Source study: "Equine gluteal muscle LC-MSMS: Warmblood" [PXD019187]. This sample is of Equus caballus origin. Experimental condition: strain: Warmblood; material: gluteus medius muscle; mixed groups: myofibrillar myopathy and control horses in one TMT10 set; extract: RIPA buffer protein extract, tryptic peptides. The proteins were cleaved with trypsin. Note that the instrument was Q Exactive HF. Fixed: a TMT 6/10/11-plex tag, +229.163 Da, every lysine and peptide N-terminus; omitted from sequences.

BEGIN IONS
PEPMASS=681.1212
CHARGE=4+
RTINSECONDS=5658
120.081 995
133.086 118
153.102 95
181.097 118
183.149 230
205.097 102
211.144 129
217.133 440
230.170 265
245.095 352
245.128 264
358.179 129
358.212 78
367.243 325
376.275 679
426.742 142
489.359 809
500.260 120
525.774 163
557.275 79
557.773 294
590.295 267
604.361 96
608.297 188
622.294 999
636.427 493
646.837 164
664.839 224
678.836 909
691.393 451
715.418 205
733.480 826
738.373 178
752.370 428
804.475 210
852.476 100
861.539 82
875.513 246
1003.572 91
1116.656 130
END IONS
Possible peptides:
  TVIGDHM[Oxidation]DELFPLFGAPFLK (prob. 0.99)
Molecular formula: C123[13C]8H199N25[15N]2O33S; Calculated mass: 2720.4653 Da; Intensity explained: 75%; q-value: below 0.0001; Measured neutral mass: 2720.456 Da
Peak annotations:
- y1, 376.275
- y2, 489.359
- y3, 636.427
- y4, 733.480
- y4++, 367.243
- y6, 861.539
- y12++, 804.475
- b5, 715.418
- b6, 852.476
- b6++, 426.742
- b7++, 500.260
- b8++, 557.773
- b9++, 622.294
- b10++, 678.836
- b11++, 752.370
- int. PL-CO, 183.149
- int. FG, 205.097
- int. PL, 211.144
- int. FP-CO, 217.133
- int. FP, 245.128
- int. LFP, 358.212
- F immonium, 120.081
- cleaved tag, 230.170